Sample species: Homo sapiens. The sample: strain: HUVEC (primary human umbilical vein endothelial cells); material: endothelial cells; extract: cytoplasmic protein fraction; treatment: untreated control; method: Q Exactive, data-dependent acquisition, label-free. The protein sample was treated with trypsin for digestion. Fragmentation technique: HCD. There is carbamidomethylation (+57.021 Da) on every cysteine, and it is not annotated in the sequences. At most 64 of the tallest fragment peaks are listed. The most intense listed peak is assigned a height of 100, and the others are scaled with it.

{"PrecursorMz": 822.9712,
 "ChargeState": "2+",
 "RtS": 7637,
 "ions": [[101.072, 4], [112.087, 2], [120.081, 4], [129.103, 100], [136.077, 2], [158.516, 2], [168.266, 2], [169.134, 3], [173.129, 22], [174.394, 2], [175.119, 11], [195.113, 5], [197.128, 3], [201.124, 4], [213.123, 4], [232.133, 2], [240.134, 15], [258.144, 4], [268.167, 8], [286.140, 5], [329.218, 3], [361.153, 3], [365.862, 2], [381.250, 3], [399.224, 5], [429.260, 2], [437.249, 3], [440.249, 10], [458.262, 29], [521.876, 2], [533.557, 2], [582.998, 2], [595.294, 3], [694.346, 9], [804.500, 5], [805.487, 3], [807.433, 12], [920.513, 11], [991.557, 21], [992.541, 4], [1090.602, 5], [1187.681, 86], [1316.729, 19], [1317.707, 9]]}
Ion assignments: 101.072 imm. Q | 112.087 imm. R-NH3 | 136.077 imm. Y | 169.134 PV-CO internal | 173.129 a2 | 175.119 y1 | 197.128 PV internal | 201.124 b2 | 240.134 KE-H2O internal | 258.144 KE internal | 268.167 PVA internal | 329.218 b3 | 381.250 PVAL internal | 437.249 y3 | 440.249 b4-H2O | 458.262 b4 | 694.346 y5 | 807.433 y6 | 920.513 y7 | 991.557 y8 | 1187.681 y10 | 1316.729 y11
Call: SIKEPVALLQEVYR
Estimated probability: 0.99
Lower-ranked matches: -
Formula: C75H125N19O22; Calculated monoisotopic mass: 1643.9247 Da; Precursor mass error: +1.9 ppm; Intensity explained: 62%; From protein: Adhesion G protein-coupled receptor L4 (ADGRL4, Q9HBW9); Order not shown by the fragments: S1-I2, P5-V6, Q10-E11, V12-Y13